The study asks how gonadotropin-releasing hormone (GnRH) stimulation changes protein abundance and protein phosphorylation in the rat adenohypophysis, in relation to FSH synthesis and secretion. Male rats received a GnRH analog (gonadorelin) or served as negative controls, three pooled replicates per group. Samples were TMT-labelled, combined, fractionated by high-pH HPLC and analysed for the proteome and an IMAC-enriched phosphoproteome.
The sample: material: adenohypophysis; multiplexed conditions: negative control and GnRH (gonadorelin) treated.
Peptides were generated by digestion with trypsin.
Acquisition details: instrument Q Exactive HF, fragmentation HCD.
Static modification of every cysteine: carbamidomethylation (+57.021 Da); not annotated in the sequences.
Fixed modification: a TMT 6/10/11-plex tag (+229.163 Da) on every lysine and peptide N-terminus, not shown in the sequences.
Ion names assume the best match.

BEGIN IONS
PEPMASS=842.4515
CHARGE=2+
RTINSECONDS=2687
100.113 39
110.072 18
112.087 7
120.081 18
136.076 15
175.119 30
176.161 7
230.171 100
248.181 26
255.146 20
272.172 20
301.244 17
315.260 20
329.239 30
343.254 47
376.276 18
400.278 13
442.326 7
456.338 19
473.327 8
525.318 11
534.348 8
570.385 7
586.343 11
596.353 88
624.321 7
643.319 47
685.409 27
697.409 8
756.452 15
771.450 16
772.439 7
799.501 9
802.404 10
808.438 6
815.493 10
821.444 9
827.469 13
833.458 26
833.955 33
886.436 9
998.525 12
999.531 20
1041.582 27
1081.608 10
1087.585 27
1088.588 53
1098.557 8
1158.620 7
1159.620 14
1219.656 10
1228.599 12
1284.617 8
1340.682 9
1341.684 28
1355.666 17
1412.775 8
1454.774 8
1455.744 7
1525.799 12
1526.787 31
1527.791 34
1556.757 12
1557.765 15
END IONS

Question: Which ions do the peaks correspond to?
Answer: 112.087 imm(R-17); 120.081 imm(F); 136.076 imm(Y); 175.119 y1; 230.171 intact tag; 301.244 a1; 329.239 b1; 400.278 b2; 586.343 b4; 643.319 y5; 756.452 b6; 827.469 b7; 833.458 parent-18^2; 833.955 parent-18^2 isotope; 1041.582 b9; 1098.557 y10; 1284.617 y12; 1355.666 y13

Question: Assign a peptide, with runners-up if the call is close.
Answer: VAGEGLAVDYAFSR 99%

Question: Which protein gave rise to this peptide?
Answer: AP-3 complex subunit beta (Ap3b2, A0ABK0LE23), residues 909 to 922.

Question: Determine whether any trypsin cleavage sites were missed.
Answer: There are none.

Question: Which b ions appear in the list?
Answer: b1, b2, b4, b6, b7 and b9.